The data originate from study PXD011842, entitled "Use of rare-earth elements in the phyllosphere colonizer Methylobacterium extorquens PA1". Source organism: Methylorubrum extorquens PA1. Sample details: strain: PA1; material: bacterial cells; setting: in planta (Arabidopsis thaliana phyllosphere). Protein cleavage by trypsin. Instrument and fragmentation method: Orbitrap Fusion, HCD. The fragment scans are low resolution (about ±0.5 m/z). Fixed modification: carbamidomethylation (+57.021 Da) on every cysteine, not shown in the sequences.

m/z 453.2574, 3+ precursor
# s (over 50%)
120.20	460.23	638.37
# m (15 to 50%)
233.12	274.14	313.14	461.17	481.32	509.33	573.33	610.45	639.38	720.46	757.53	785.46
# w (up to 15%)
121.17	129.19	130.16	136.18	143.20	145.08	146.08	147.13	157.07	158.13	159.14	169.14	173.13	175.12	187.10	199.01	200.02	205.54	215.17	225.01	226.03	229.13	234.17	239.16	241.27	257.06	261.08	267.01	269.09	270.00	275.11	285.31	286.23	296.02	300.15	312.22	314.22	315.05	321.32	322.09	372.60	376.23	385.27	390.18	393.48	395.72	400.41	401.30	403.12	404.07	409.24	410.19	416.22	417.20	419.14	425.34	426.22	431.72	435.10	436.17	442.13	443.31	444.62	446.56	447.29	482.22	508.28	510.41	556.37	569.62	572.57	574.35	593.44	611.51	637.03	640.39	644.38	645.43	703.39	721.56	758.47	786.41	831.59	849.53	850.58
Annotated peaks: 120.20 (imm. F), 175.12 (y1), 274.14 (y2), 313.14 (b3), 410.19 (b4), 416.22 (y7-H2O²⁺), 460.23 (y4), 461.17 (y4 13C), 481.32 (a5), 509.33 (b5), 510.41 (b5 13C), 573.33 (y5), 574.35 (y5 13C), 638.37 (b6), 639.38 (b6 13C), 720.46 (y6), 721.56 (y6 13C), 785.46 (b7), 786.41 (b7 13C), 849.53 (y7), 850.58 (y7 13C)
Top candidate: RVGPVEFLGEVR, firm
Modifications: none | Chemical formula: C61H100N18O17 | Monoisotopic mass: 1356.7514 Da | Precursor error: -0.7 ppm | Matched intensity: 61% | Cleavages seen: 8 of 11 | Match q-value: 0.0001